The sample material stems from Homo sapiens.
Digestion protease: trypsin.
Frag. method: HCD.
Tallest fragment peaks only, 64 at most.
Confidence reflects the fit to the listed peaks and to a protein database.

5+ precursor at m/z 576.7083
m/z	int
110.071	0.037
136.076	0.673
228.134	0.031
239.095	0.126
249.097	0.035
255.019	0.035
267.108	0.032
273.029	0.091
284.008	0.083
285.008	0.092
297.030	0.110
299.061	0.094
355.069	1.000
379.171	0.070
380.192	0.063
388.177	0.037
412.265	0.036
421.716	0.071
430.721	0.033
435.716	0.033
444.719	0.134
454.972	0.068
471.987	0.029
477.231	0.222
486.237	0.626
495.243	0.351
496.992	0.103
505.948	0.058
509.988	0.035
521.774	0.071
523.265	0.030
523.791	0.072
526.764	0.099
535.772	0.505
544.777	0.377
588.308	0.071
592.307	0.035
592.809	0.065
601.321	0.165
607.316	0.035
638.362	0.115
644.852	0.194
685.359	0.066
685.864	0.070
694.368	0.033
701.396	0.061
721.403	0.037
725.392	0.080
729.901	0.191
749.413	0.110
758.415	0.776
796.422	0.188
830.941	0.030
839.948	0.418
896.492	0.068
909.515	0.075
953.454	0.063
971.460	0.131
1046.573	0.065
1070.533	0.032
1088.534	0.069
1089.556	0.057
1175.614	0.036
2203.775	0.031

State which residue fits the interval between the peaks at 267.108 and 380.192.
It works out to 113.084, which fits leucine or isoleucine (L/I) (residue mass 113.084).

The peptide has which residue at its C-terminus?
Lysine [K].

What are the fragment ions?
110.071 [imm. H], 136.076 [imm. Y], 228.134 [int. NL], 249.097 [b2-H2O+], 267.108 [b2+], 379.171 [b7-H2O++], 380.192 [b3+], 388.177 [b7++], 412.265 [y3+], 435.716 [b8-H2O++], 444.719 [b8++], 486.237 [b9-H2O++], 495.243 [b9++], 505.948 [y14+++], 523.791 [y9++], 535.772 [b10-H2O++], 544.777 [b10++], 588.308 [y10++], 592.307 [b11-H2O++], 592.809 [b11-NH3++], 601.321 [b11++], 638.362 [y5+], 644.852 [y11++], 701.396 [y12++], 725.392 [y6+], 729.901 [y13++], 749.413 [y14-H2O++], 758.415 [y14++], 796.422 [y7+], 830.941 [y15-H2O++], 839.948 [y15++], 896.492 [y16++], 909.515 [y8+], 971.460 [b9-H2O+], 1046.573 [y9+], 1070.533 [b10-H2O+], 1175.614 [y10+]

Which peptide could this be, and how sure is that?
EHLSHGNLTVLYGGLLEHLASPEHKK, probability 99%

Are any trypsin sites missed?
Number missed: 1, directly after K25.

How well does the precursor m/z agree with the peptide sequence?
The calculated value is m/z 576.7091, and the resulting error is -1.3 ppm.